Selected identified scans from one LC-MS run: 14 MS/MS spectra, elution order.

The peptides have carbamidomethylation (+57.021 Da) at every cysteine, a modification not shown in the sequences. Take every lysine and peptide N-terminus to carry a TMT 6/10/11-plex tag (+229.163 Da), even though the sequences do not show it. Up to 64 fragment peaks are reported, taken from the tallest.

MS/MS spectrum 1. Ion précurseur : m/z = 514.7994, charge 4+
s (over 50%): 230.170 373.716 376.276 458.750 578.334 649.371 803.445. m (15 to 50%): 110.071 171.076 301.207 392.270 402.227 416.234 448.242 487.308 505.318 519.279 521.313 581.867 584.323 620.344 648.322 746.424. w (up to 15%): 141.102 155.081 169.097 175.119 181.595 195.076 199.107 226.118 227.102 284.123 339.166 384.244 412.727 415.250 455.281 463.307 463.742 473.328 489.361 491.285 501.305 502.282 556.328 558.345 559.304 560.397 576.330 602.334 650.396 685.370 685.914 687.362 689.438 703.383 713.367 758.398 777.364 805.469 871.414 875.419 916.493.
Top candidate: ANSGQAHKDEALK
Confidence in the match: probable
Modified residues: only the fixed ones
Labelled peaks: imm H 110.071, cleaved tag 230.170, b1 301.207, y1 376.276, b2 415.250, y2 489.361, b3 502.282, b4 559.304, y3 560.397, b5 687.362, y4 689.438, b6 758.398

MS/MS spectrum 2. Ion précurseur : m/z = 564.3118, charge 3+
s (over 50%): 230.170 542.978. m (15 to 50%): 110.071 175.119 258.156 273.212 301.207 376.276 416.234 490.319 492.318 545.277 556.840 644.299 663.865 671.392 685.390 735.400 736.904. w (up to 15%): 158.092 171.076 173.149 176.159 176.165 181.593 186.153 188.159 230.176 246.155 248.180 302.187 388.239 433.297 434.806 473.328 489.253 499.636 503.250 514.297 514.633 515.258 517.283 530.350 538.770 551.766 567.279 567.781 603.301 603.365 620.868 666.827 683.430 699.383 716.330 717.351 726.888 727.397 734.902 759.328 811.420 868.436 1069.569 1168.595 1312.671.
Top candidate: APLKDEQEM(+15.99)R
Confidence in the match: secure
Modified residues: oxidation on M9 | From protein: E3 ubiquitin-protein ligase MYCBP2 (MYCBP2, A0A287AXI4)
Labelled peaks: y1-NH3 158.092, y1 175.119, cleaved tag 230.170, y2-CH4SO 258.156, a1 273.212, b1 301.207, b4(2+) 434.806, b5(2+) 492.318, y4-CH4SO 515.258, precursor-CH4SO(3+) 542.978, b6(2+) 556.840, b7(2+) 620.868, y5-CH4SO 644.299, b8(2+) 685.390, y6-CH4SO 759.328

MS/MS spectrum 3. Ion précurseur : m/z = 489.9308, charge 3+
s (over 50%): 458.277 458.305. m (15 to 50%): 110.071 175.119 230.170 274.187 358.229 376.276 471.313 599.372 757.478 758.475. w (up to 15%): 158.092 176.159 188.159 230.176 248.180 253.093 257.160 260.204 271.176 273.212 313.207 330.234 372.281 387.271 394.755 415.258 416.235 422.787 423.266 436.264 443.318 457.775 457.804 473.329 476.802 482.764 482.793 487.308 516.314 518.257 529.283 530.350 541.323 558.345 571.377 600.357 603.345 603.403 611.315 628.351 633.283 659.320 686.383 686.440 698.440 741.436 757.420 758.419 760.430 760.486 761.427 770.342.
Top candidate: QIQVHDEDVR
Confidence in the match: secure
Modified residues: only the fixed ones
Labelled peaks: imm H 110.071, y1-NH3 158.092, y1 175.119, cleaved tag 230.170, y2-NH3 257.160, y2 274.187, a1 330.234, b1 358.229, a2 443.318, b2 471.313, y4 518.257, a3 571.377, b3 599.372, y5 633.283, b4 698.440, y6 770.342

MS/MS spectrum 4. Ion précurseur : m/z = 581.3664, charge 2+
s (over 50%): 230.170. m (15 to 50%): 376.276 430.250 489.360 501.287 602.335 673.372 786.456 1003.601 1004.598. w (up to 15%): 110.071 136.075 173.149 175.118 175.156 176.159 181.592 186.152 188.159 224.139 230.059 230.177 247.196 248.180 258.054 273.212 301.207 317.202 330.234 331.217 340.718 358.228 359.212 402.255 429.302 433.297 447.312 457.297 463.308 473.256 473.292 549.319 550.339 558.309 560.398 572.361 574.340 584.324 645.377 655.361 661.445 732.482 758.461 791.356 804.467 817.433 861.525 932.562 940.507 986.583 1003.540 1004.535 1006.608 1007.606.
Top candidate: AEATALK
Confidence in the match: secure
Modified residues: only the fixed ones
Labelled peaks: cleaved tag 230.170, a1 273.212, b1 301.207, y5-NH3(2+) 358.228, y1 376.276, a2 402.255, b2 430.250, a3 473.292, y2 489.360, b3 501.287, y3 560.398, precursor-H2O(2+) 572.361, a4 574.340, b4-H2O 584.324, b4 602.335, a5 645.377, b5-H2O 655.361, y4 661.445, b5 673.372, y5 732.482, a6 758.461, b6 786.456, y6 861.525

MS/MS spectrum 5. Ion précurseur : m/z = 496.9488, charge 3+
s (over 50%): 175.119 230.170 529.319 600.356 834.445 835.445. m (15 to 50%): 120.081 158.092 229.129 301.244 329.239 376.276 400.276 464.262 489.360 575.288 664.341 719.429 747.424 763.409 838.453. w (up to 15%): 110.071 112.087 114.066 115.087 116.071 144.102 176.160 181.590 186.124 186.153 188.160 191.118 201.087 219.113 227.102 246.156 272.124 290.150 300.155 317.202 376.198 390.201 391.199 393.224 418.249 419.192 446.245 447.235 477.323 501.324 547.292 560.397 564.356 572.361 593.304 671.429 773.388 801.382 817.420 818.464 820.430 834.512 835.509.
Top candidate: SEEPEQALK
Confidence in the match: probable
Modified residues: only the fixed ones
Labelled peaks: cleaved tag 230.170, b1 317.202, y1 376.276, a2 418.249, b2 446.245, y2 489.360, a3 547.292, y3 560.397, b3 575.288, y4-NH3 671.429, a5 773.388, b5 801.382
Probable second peptide in the scan: VAEAFAR, charge 2, m/z 496.79; its peaks: y1 175.119, y2 246.156, y3 393.224, b2 400.276, y4 464.262, b3 529.319, y5 593.304, b4 600.356, y6 664.341, b5 747.424, b6 818.464

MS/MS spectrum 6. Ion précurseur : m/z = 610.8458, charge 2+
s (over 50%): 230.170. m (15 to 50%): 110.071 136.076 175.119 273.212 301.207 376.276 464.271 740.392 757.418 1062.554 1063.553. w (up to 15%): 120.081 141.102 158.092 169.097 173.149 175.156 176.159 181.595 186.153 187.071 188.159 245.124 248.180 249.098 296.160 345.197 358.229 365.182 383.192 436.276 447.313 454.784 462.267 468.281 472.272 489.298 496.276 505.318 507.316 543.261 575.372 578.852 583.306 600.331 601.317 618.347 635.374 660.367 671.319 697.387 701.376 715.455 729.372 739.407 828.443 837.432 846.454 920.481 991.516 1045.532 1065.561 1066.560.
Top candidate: AYPPTSLSR
Confidence in the match: secure
Modified residues: only the fixed ones
Labelled peaks: imm Y 136.076, y1-NH3 158.092, y1 175.119, cleaved tag 230.170, y2-NH3 245.124, a1 273.212, int. PPT 296.160, b1 301.207, int. PPTS 383.192, a2 436.276, y4 462.267, b2 464.271, int. PPTSL 496.276, int. PPTSLS 583.306, y6 660.367, y7-H2O 739.407, y7-NH3 740.392, y7 757.418, b6-H2O 828.443, b6 846.454, y8 920.481

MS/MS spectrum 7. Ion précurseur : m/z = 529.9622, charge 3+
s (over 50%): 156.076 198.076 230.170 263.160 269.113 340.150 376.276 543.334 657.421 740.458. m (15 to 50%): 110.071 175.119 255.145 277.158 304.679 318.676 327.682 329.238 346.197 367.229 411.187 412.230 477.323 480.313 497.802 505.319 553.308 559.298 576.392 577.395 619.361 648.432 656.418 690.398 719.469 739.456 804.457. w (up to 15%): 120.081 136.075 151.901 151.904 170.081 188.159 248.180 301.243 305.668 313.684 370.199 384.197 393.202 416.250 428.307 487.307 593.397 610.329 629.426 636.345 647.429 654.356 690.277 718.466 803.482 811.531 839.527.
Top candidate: WHTMLANEK
Confidence in the match: secure
Modified residues: only the fixed ones | From protein: SPRY domain-containing protein 4 (SPRYD4, A0A8D0WBC8)
Labelled peaks: imm H 110.071, cleaved tag 230.170, b2(2+) 277.158, b3-H2O(2+) 318.676, b3(2+) 327.682, y1 376.276, b4-H2O(2+) 384.197, b4(2+) 393.202, b1 416.250, y2-H2O 487.307, y2 505.319, b2 553.308, y3 619.361, b3-H2O 636.345, b3 654.356, y4 690.398, y5 803.482

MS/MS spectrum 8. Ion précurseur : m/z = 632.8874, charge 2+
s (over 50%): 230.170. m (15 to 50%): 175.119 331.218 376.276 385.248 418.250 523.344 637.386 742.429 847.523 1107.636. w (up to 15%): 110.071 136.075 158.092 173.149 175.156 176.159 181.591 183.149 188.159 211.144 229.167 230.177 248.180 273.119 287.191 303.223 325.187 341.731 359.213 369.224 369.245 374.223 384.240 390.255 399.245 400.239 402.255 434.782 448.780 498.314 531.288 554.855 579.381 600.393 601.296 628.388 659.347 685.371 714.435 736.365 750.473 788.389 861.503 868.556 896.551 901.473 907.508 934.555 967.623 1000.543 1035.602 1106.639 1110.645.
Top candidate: TSPLNFK
Confidence in the match: secure
Modified residues: only the fixed ones | From protein: Tyrosine-protein kinase (BTK, A0A8D1XUM1)
Labelled peaks: cleaved tag 230.170, a1 303.223, int. PLN 325.187, b1 331.218, y1 376.276, a2 390.255, b2-H2O 400.239, b2 418.250, y2 523.344, a4 600.393, b4 628.388, y3 637.386, a5 714.435, b5 742.429, y4 750.473, y5 847.523, y6 934.555

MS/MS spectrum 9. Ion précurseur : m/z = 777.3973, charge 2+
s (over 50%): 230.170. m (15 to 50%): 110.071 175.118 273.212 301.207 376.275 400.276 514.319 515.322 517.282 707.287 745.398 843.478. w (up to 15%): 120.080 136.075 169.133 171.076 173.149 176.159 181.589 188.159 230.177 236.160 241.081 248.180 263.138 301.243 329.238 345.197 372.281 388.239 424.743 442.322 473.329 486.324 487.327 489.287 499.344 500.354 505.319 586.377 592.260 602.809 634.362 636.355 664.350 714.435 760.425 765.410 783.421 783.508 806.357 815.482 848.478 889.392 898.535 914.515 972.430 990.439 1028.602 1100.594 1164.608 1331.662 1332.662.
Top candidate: CSDDVM(+15.99)TLVLR
Confidence in the match: secure
Modified residues: oxidation on M6
Labelled peaks: y1 175.118, cleaved tag 230.170, y5(2+) 301.207, y4 500.354, b3 592.260, b4 707.287, precursor-CH4SO(2+) 745.398, y7-CH4SO 783.508, b5 806.357, b6-CH4SO 889.392, y8-CH4SO 898.535, b7-CH4SO 990.439, y10-CH4SO 1100.594, y10 1164.608

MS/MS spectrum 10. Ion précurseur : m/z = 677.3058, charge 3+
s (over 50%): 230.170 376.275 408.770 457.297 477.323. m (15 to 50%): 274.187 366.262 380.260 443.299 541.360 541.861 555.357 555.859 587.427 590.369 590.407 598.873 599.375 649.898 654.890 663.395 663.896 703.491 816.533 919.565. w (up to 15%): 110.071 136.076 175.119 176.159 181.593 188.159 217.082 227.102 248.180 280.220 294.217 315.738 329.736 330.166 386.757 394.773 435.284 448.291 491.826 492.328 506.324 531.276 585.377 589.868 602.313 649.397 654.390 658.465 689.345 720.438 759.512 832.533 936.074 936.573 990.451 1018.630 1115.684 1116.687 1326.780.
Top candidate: WDASASEPEYM(+15.99)EDVR
Confidence in the match: probable
Modified residues: oxidation on M11
Labelled peaks: imm Y 136.076, y1 175.119, cleaved tag 230.170, y2 274.187, b2 531.276, b3 602.313, b4 689.345, y8-CH4SO 990.451

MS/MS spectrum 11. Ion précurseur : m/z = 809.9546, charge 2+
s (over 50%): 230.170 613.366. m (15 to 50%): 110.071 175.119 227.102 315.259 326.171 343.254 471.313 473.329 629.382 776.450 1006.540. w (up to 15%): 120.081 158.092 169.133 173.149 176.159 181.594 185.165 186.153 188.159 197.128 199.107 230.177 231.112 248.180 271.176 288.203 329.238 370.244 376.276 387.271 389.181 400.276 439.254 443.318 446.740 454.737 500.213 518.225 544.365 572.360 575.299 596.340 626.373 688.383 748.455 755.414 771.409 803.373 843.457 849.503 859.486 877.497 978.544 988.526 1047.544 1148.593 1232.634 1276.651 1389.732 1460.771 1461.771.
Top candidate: LQTGFTEPEVLR
Confidence in the match: secure
Modified residues: only the fixed ones
Labelled peaks: imm F 120.081, y1-NH3 158.092, y1 175.119, int. EP-CO 199.107, int. EP 227.102, cleaved tag 230.170, y2-NH3 271.176, y2 288.203, a1 315.259, int. PEV 326.171, b1 343.254, y3-NH3 370.244, y3 387.271, int. PEVL 439.254, a2 443.318, b2 471.313, a3 544.365, b3 572.360, y5-NH3 596.340, y5 613.366, b4 629.382, a5 748.455, b5 776.450, y7 843.457, a6 849.503, b6-H2O 859.486, b6 877.497, a7 978.544, b7-H2O 988.526, b7 1006.540, y9 1047.544, y10 1148.593, b9 1232.634, y11 1276.651

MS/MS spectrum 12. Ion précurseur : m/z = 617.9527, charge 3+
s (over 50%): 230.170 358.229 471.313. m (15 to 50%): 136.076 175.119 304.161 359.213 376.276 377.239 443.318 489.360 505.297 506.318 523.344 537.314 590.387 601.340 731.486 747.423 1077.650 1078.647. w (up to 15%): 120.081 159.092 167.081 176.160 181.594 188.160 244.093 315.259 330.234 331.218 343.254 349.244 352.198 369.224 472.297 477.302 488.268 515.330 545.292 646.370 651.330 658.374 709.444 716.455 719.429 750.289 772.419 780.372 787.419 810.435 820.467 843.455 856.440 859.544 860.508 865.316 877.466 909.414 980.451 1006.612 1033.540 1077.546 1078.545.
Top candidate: EIEWSLDSEDDER
Confidence in the match: probable
Modified residues: only the fixed ones
Labelled peaks: imm W 159.092, y1 175.119, cleaved tag 230.170, y2 304.161, a1 331.218, b1 359.213, b2 472.297, b3 601.340, y6 750.289, b4 787.419, b5-H2O 856.440, y7 865.316
Probable second peptide in the scan: SNGYEEAYSVFK, charge 3, m/z 617.99; its peaks: y1 376.276, b3 488.268, y2 523.344, b4 651.330, y4 709.444, b5 780.372, b6 909.414, b7 980.451

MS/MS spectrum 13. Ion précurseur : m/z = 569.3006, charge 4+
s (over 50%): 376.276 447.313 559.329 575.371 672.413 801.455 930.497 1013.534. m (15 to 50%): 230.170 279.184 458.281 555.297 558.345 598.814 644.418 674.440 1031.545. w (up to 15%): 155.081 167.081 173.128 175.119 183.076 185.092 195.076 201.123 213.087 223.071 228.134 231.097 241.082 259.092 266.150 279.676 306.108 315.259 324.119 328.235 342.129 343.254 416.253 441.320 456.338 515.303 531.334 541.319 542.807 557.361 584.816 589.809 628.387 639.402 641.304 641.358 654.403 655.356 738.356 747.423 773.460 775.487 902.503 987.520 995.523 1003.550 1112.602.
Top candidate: EKDYDSLVQPGFFDR
Confidence in the match: probable
Modified residues: only the fixed ones
Labelled peaks: y1 175.119, cleaved tag 230.170, b3(2+) 416.253, b5(2+) 555.297, b6-H2O(2+) 589.809, b6(2+) 598.814, y5 641.304, b7(2+) 655.356, y6 738.356
Probable second peptide in the scan: LDTLEETVQAK, charge 3, m/z 569.00; its peaks: y1 376.276, y2 447.313, b2 458.281, b3 559.329, y3 575.371, b4 672.413, y4 674.440, y5 775.487, b5 801.455, b6 930.497, b7 1031.545

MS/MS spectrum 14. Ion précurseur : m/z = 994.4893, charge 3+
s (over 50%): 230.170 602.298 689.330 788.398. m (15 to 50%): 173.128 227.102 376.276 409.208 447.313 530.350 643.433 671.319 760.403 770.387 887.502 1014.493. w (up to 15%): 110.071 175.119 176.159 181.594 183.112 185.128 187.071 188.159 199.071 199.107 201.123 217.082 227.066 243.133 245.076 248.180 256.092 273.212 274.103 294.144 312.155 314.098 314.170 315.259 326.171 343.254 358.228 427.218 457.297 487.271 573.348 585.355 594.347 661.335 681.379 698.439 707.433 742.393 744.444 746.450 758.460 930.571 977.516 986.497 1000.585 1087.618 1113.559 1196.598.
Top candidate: QEDSVPEVTVEDSGESLEDLM(+15.99)AK
Confidence in the match: secure
Modified residues: oxidation on M21
Labelled peaks: int. VT-CO 173.128, int. VT-H2O 183.112, int. GE 187.071, int. ES-H2O 199.071, int. PE-CO 199.107, int. VT 201.123, int. ES 217.082, int. ED-H2O 227.066, int. PE 227.102, cleaved tag 230.170, int. LE 243.133, int. ED 245.076, int. SGE-H2O 256.092, int. SGE 274.103, int. VPE 326.171, b1 358.228, y1 376.276, int. PEVT 427.218, y2 447.313, b2 487.271, y3-CH4SO 530.350, y3 594.347, b3 602.298, y4-CH4SO 643.433, a4 661.335, b4-H2O 671.319, b4 689.330, y4 707.433, y5-CH4SO 758.460, a5 760.403, b5 788.398, y6-CH4SO 887.502, a7 986.497, y7-CH4SO 1000.585, b7 1014.493, y8-CH4SO 1087.618, b8 1113.559, b9-H2O 1196.598

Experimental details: Material from Sus scrofa domesticus was analysed. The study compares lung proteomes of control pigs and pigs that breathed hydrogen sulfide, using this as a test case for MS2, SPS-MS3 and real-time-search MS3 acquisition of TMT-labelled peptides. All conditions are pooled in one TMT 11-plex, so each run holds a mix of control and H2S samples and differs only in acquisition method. Recorded for this sample: material: lung tissue; tmt mix: control and hydrogen sulfide inhalation lung samples; fraction: fraction 4. Digestion enzyme: trypsin. MS/MS on Orbitrap Fusion Lumos, fragmentation by HCD.